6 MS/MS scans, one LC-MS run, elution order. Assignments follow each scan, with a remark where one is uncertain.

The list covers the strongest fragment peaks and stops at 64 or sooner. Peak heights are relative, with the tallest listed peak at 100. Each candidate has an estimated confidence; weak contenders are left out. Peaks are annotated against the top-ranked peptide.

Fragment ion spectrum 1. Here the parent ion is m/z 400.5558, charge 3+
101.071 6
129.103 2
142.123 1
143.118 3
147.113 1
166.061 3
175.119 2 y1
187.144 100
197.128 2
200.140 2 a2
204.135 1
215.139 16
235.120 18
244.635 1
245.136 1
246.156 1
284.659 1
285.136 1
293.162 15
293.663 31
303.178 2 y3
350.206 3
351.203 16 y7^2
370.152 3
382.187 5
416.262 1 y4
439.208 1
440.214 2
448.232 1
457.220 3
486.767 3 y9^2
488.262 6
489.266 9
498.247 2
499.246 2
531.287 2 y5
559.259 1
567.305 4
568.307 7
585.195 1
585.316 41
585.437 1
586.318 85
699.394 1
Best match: NIDRAVDIAGR (confidence 90%)
Calculated monoisotopic mass: 1198.6418 Da
Mass error: +3.1 ppm
Share of listed intensity explained: 7%
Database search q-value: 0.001
Species: Methanococcus maripaludis
Neutral mass: 1198.646 Da

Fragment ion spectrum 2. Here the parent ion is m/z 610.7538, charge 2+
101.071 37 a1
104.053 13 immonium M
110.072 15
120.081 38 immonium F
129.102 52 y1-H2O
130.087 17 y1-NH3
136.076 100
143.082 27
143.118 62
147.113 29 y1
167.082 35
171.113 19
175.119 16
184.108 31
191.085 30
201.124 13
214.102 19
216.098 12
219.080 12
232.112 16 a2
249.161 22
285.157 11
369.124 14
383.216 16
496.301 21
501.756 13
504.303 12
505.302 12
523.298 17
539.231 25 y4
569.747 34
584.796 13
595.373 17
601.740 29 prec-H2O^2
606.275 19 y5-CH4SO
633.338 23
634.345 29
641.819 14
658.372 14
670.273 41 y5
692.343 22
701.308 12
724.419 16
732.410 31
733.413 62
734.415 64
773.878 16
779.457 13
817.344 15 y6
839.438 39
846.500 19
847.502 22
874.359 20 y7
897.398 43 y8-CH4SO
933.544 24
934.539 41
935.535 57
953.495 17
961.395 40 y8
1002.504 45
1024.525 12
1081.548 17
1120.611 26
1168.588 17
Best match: QMSGFMNM[+15.9949]MK (confidence 55%); alternatively QMSGFMNMM[+15.9949]K (confidence 45%)
These differ only in where the modification sits.
Species: Methanococcus maripaludis
Neutral mass: 1219.493 Da

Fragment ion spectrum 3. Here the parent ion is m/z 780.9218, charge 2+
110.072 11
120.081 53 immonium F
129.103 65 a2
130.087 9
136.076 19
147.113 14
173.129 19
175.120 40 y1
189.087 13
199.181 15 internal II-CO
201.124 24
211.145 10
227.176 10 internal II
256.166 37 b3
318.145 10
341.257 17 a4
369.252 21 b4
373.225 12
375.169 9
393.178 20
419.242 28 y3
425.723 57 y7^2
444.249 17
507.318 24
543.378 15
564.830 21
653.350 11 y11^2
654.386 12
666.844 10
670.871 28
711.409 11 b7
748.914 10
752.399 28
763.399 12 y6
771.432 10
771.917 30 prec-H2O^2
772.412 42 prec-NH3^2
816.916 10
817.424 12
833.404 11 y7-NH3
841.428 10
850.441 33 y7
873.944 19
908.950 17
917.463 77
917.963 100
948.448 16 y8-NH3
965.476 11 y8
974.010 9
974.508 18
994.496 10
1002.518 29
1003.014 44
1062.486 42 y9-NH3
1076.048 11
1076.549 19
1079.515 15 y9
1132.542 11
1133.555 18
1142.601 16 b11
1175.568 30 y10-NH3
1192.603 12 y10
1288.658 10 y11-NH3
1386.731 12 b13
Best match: VGVIINDSMGRPFR (confidence 99%)
Calculated monoisotopic mass: 1559.8242 Da
Mass error: +3.1 ppm
Share of listed intensity explained: 46%
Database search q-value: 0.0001
Species: Methanococcus maripaludis
Neutral mass: 1559.829 Da

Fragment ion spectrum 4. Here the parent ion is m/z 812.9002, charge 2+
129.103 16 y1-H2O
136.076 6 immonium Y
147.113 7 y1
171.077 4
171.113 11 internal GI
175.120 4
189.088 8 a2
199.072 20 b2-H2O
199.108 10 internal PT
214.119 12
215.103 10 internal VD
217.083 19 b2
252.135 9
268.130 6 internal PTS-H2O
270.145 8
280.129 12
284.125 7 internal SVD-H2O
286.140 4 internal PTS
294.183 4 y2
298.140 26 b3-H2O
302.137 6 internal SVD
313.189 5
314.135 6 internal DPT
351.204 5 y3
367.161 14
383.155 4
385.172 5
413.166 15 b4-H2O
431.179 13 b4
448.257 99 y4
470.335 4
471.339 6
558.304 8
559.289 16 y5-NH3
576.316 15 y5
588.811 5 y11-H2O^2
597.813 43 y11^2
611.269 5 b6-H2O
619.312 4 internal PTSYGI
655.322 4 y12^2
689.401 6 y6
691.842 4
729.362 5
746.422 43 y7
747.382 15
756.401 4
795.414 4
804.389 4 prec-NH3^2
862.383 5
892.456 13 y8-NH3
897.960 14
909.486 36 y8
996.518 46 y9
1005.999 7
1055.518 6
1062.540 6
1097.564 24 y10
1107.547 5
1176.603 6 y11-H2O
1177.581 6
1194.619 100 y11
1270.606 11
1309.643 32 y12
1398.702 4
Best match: ESVDPTSYGIQPGFK (confidence 99%)
Calculated monoisotopic mass: 1623.7781 Da
Mass error: +4.8 ppm
Share of listed intensity explained: 79%
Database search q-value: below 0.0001
Species: Methanococcus maripaludis
Neutral mass: 1623.786 Da

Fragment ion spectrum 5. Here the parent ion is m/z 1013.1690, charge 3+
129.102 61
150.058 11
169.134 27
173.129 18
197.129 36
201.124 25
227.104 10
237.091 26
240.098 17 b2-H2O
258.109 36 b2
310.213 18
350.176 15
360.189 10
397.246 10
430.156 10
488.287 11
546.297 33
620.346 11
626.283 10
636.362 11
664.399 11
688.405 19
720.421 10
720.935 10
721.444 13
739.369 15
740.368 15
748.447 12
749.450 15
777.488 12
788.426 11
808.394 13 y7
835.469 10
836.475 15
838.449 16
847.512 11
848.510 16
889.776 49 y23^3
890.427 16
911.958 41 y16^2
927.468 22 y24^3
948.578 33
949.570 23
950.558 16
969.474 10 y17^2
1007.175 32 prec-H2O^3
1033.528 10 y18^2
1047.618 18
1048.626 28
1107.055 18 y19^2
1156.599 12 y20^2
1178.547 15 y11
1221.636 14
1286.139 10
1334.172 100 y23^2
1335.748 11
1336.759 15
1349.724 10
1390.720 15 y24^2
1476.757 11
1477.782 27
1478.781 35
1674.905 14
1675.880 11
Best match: EQLPEEVFKDVRFEIPSADSFVEGNR (confidence 90%)
Calculated monoisotopic mass: 3036.4829 Da
Mass error: +0.8 ppm
Share of listed intensity explained: 31%
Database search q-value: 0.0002
Species: Methanococcus maripaludis
Neutral mass: 3036.485 Da

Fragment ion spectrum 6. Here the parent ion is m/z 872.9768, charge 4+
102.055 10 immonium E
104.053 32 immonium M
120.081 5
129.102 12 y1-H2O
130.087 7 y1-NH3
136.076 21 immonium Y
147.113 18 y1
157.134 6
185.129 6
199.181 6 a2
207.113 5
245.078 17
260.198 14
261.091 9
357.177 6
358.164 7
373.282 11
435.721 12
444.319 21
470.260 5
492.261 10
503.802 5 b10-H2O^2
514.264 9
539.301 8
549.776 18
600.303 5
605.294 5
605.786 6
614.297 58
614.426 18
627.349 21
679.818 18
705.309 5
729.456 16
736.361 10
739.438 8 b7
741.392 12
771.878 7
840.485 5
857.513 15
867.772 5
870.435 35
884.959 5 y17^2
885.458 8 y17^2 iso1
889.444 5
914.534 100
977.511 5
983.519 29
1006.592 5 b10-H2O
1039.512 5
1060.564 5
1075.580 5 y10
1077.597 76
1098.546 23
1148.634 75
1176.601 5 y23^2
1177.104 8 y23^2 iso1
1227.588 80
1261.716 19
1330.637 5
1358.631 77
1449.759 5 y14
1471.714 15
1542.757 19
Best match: IIKESPAIATINGDLALGYVTAAMAMDLAVEKAK (confidence 60%)
Neutral mass: 3487.878 Da
Likely interfering peptide: RDELLNEIDEMIAYGQDGIALIK (3+), giving y2 260.198, y3 373.282, y4 444.319, b4 514.264, y6 614.426, b5 627.349, y7 729.456, b6 741.392, y8 857.513, b7 870.435, y9 914.534, b8 983.519, y10 1077.597, b9 1098.546, y11 1148.634, b10 1227.588, y12 1261.716, b11 1358.631, b12 1471.714, b13 1542.757

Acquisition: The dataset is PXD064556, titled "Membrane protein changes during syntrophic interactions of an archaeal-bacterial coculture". The study covers Nitratidesulfovibrio vulgaris str. Hildenborough and Methanococcus maripaludis S2. Conditions of this sample: treatment: monoculture; material: whole cells; medium: CCMA medium, anaerobic, 37 °C; time: stationary phase. Peptides were produced with trypsin as the protease. Precursors were fragmented using HCD; instrument: Orbitrap Exploris 480.